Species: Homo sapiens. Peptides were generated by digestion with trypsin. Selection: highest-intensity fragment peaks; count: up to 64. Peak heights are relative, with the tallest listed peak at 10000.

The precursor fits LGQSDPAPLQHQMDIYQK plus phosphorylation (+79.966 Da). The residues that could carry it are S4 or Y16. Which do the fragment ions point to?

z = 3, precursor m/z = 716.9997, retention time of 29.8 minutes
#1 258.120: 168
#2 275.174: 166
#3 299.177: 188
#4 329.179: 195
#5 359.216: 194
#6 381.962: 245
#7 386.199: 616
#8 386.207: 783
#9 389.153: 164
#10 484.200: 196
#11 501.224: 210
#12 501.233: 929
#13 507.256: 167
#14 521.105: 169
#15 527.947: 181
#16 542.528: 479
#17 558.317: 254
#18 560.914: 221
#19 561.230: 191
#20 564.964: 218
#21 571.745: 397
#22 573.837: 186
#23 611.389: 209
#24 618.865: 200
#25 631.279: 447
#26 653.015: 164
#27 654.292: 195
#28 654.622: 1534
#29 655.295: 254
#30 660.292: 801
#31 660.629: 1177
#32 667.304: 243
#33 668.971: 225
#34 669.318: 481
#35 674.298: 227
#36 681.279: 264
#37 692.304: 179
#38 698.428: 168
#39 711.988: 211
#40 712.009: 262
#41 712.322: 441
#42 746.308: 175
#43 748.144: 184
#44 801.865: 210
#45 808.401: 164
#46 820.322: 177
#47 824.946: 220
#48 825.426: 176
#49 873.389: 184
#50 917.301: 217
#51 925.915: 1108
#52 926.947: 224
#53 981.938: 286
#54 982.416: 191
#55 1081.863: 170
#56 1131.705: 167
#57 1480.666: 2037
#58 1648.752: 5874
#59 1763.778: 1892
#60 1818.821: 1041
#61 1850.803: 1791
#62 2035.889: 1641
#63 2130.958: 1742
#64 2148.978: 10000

Putting the modification on Y16 matches y11 at 1480.666, y13 at 1648.752 and y14 at 1763.778; putting it on S4 does not. It sits on Y16: LGQSDPAPLQHQMDIY[+79.9663]QK.

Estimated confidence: confident
Peak identities: y2 = 275.174; b3 = 299.177; b4 = 386.207; b5-NH3 = 484.200; b5 = 501.233; y8++ = 571.745; y4 = 631.279; y16+++ = 660.292; y16+++ iso1 = 660.629; b7 = 669.318; y10++ = 692.304; y5 = 746.308; y14-H2O++ = 873.389; y15++ = 925.915; y11 = 1480.666; y13 = 1648.752; y14 = 1763.778; y15 = 1850.803; y17 = 2035.889; precursor = 2148.978